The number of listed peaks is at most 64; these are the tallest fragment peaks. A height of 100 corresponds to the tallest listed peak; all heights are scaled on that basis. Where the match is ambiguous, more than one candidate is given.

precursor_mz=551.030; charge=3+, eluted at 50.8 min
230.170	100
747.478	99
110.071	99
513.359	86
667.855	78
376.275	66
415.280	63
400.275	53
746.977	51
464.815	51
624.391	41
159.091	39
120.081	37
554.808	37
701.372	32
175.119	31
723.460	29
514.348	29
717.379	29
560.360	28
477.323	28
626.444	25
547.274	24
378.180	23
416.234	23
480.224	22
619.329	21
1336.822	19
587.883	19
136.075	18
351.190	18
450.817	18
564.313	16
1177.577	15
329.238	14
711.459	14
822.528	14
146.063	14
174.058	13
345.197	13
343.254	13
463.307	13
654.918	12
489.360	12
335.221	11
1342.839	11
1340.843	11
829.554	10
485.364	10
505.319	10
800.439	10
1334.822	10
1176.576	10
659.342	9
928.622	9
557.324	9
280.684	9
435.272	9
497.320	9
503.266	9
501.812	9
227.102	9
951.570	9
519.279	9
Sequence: (+229.16)-LK(+229.16)EVVFTK(+229.16)
Match confidence: almost certain, 99%
Modified residues: a TMT 6/10/11-plex tag on the N-terminus, a TMT 6/10/11-plex tag on K2 and a TMT 6/10/11-plex tag on K8
Elemental formula: C70[13C]12H138N13[15N]3O18
Matched intensity: 31%
Bonds covered: 7 of 7
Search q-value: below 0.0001
Measured neutral mass: 1650.068 Da
Marked peaks:
- 376.28: y1
- 477.32: y2
- 624.39: y3
- 723.46: y4
- 822.53: y5
- 951.57: y6
- 654.92: y7²⁺
- 343.25: b1
- 829.55: b3
- 415.28: b3²⁺
- 928.62: b4
- 464.82: b4²⁺
- 514.35: b5²⁺
- 587.88: b6²⁺
- 120.08: immonium F
- 230.17: whole tag

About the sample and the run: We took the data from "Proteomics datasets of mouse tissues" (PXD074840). The sample is from Mus musculus. The sample: strain: C57BL/6N; sex: male and female mixed in TMT set. The peptides come from proteins digested with trypsin. Mass spectrometer Orbitrap Exploris 240, fragmentation HCD.